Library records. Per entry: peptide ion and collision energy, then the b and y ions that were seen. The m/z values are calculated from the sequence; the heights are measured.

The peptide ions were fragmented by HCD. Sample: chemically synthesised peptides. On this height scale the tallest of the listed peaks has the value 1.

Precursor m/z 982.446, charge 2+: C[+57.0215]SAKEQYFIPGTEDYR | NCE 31
[1645.786,0.01] (y13)
[1626.710,0.02] (b14)
[1517.691,0.11] (y12)
[1388.648,0.12] (y11)
[1260.589,0.18] (y10)
[1127.519,0.24] (b9)
[1097.526,0.23] (y9)
[1014.435,0.09] (b8)
[950.458,0.18] (y8)
[902.431,0.01] (y15++)
[867.367,0.07] (b7)
[858.915,0.03] (y14++)
[837.374,1.00] (y7)
[823.396,0.06] (y13++)
[740.321,0.05] (y6)
[704.303,0.07] (b6)
[582.252,0.01] (y4)
[576.245,0.10] (b5)
[549.267,0.01] (y9++)
[453.209,0.03] (y3)
[447.202,0.05] (b4)
[338.182,0.40] (y2)
[319.107,0.13] (b3)
[248.070,0.04] (b2)
[175.119,0.04] (y1)

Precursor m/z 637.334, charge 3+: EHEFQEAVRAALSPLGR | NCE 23
[868.442,0.03] (b16++)
[822.447,1.00] (y15++)
[783.389,0.04] (b14++)
[757.926,0.49] (y14++)
[691.347,0.06] (b12++)
[684.391,0.22] (y13++)
[642.393,0.06] (y6)
[634.805,0.07] (b11++)
[620.362,0.16] (y12++)
[555.841,0.09] (y11++)
[529.309,0.06] (y5)
[520.322,0.04] (y10++)
[470.788,0.03] (y9++)
[442.277,0.06] (y4)
[396.151,0.10] (b3)
[267.109,0.26] (b2)
[175.119,0.08] (y1)

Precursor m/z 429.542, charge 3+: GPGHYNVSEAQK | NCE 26
[1012.448,0.01] (b10)
[941.411,0.01] (b9)
[938.458,0.03] (y8)
[812.369,0.02] (b8)
[775.394,0.02] (y7)
[725.337,0.09] (b7)
[661.352,0.10] (y6)
[626.268,0.24] (b6)
[615.299,0.03] (y11++)
[566.773,0.32] (y10++)
[562.283,1.00] (y5)
[538.262,0.02] (y9++)
[512.225,0.02] (b5)
[506.728,0.02] (b10++)
[475.251,0.39] (y4)
[471.209,0.03] (b9++)
[469.733,0.01] (y8++)
[406.688,0.08] (b8++)
[363.172,0.12] (b7++)
[346.208,0.26] (y3)
[331.179,0.03] (y6++)
[313.638,0.05] (b6++)
[281.645,0.11] (y5++)
[275.171,0.04] (y2)
[212.103,0.01] (b3)
[155.081,0.05] (b2)
[147.113,0.08] (y1)

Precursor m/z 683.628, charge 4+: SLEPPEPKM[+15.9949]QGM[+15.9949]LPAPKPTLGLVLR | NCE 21
[868.561,0.01] (y8)
[854.003,0.01] (y16++)
[844.462,0.25] (y23+++)
[801.448,1.00] (y22+++)
[789.974,0.01] (y15++)
[769.097,0.14] (y21+++)
[761.463,0.01] (y14++)
[736.746,0.01] (y20+++)
[735.852,0.02] (b13++)
[693.732,0.12] (y19+++)
[687.945,0.03] (y13++)
[661.381,0.01] (y18+++)
[654.334,0.01] (b18+++)
[653.314,0.02] (b6)
[631.403,0.23] (y12++)
[618.683,0.01] (y17+++)
[582.877,0.01] (y11++)
[569.671,0.01] (y16+++)
[557.377,0.01] (y5)
[547.358,0.02] (y10++)
[524.271,0.01] (b5)
[500.355,0.01] (y4)
[458.966,0.01] (y13+++)
[434.784,0.03] (y8++)
[427.219,0.03] (b4)
[421.271,0.03] (y12+++)
[387.271,0.01] (y3)
[330.166,0.30] (b3)
[279.192,0.01] (y5++)
[201.123,0.50] (b2)
[175.119,0.01] (y1)

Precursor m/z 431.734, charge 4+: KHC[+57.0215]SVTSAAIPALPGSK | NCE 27
[1055.530,0.08] (b10)
[942.446,0.34] (b9)
[871.409,0.14] (b8)
[713.340,0.02] (b6)
[669.393,0.76] (y7)
[612.314,0.07] (b12++)
[612.292,0.07] (b5)
[576.795,0.07] (b11++)
[572.340,0.24] (y6)
[528.269,0.13] (b10++)
[501.303,0.23] (y5)
[471.727,0.58] (b9++)
[436.208,0.39] (b8++)
[400.690,0.08] (b7++)
[388.219,1.00] (y4)
[357.174,0.03] (b6++)
[335.200,0.84] (y7++)
[291.166,0.10] (y3)
[234.145,0.06] (y2)
[194.613,0.17] (y4++)
[147.113,0.09] (y1)

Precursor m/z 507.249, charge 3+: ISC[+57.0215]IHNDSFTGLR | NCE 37
[1159.585,0.12] (y10)
[1046.501,0.70] (y9)
[909.442,1.00] (y8)
[795.400,0.38] (y7)
[703.828,0.35] (y12++)
[680.373,0.60] (y6)
[593.341,0.21] (y5)
[580.296,0.12] (y10++)
[523.754,0.57] (y9++)
[446.272,0.23] (y4)
[345.224,0.18] (y3)
[201.123,0.56] (b2)
[175.119,0.34] (y1)